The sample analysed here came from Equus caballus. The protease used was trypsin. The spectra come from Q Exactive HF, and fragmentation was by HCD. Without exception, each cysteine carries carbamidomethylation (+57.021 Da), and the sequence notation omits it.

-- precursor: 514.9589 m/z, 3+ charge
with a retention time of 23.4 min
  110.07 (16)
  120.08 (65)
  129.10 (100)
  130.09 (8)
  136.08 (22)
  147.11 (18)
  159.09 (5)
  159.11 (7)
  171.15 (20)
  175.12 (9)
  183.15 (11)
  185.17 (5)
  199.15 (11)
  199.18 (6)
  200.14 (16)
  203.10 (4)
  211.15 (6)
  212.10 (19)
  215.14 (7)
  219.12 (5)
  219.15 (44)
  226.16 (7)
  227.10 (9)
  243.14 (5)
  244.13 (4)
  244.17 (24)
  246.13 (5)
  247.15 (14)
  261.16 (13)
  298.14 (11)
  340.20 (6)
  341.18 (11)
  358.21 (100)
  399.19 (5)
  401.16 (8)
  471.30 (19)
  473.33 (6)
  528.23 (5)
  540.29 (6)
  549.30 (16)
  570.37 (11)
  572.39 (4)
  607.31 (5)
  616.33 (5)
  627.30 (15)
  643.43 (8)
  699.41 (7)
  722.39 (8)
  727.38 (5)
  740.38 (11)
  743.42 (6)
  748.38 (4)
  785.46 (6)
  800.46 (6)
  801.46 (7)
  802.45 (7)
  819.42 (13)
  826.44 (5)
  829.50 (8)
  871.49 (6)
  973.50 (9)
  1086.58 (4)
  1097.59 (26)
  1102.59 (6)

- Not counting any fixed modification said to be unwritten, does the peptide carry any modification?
  None to report.

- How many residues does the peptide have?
  Residue count: 14.

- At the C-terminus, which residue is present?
  K = lysine.

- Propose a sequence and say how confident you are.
  VFAKPEATEVIPNK
Estimated probability: 99%

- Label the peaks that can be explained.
  - 147.11: y_1
- 261.16: y_2
- 358.21: y_3
- 471.30: y_4
- 570.37: y_5
- 699.41: y_6
- 800.46: y_7
- 871.49: y_8
- 1097.59: y_10
- 549.30: y_10²⁺
- 247.15: b_2
- 743.42: b_7
- 973.50: b_9
- 129.10: y_1-H2O
- 130.09: y_1-NH3
- 244.13: y_2-NH3
- 340.20: y_3-H2O
- 341.18: y_3-NH3
- 540.29: y_10-H2O²⁺
- 219.15: a_2
- 183.15: int. IP-CO
- 200.14: int. AK
- 211.15: int. IP
- 212.10: int. PN
- 219.12: int. FA
- 226.16: int. KP
- 227.10: int. PE
- 298.14: int. PEA
- 399.19: int. PEAT
- 627.30: int. PEATEV
- 120.08: imm. F

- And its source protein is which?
  Basal cell adhesion molecule (BCAM, A0A9L0SUV9), residues 162 to 175.

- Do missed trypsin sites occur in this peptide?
  No missed sites.

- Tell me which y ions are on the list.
  y1, y2, y3, y4, y5, y6, y7, y8 and y10.

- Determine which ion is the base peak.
  Ion: y_3. m/z: 358.21. Corresponds to the last 3 residues (PNK), charge 1+.